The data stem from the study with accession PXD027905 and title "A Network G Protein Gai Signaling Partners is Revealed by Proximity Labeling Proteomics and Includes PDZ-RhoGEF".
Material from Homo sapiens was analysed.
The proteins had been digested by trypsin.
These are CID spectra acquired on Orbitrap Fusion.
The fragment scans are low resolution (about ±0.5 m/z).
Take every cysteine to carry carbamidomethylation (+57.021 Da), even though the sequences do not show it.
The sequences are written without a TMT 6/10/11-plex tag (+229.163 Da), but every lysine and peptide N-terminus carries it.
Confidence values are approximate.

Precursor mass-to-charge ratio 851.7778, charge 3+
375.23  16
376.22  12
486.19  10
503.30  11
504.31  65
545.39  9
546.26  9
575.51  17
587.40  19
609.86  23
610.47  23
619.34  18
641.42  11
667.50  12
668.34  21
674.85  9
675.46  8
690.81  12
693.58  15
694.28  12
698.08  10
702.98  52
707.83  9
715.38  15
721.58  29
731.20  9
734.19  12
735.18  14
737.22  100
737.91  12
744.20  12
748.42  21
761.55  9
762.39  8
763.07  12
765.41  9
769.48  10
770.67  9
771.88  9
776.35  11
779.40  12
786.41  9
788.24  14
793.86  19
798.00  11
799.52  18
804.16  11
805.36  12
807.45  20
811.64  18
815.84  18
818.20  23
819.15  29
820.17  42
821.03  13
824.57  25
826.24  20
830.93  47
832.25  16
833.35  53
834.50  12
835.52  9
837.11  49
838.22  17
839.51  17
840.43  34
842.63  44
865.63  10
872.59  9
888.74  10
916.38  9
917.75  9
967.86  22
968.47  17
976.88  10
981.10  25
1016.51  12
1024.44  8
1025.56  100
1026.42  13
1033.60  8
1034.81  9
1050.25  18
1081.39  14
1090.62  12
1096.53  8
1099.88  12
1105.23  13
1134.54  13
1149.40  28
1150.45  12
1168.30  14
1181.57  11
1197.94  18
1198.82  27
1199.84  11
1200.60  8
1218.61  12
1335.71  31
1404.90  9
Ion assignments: 375.23 [y3] | 504.31 [y4] | 575.51 [b8++] | 619.34 [y5] | 667.50 [y9++] | 668.34 [b10++] | 702.98 [y10++] | 737.22 [y17+++] | 748.42 [y6] | 1025.56 [b14++] | 1105.23 [y17++] | 1218.61 [y8] | 1335.71 [b10] | 1404.90 [y10]
Top hit: DAYRPTTDADKIEDEVTR
Posterior probability: 0.99
Next best: none found
Mods: only the fixed ones | Formula: C103[13C]8H179N27[15N]2O39 | Precursor mass error: -0.3 ppm | Intensity explained: 26% | Bond coverage: 8 of 17 | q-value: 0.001 | Source protein: Microtubule-actin cross-linking factor 1, isoforms 6/7 (MACF1, O94854) | Residues the ladder does not order: A2-D8, K11-I12, V16-R18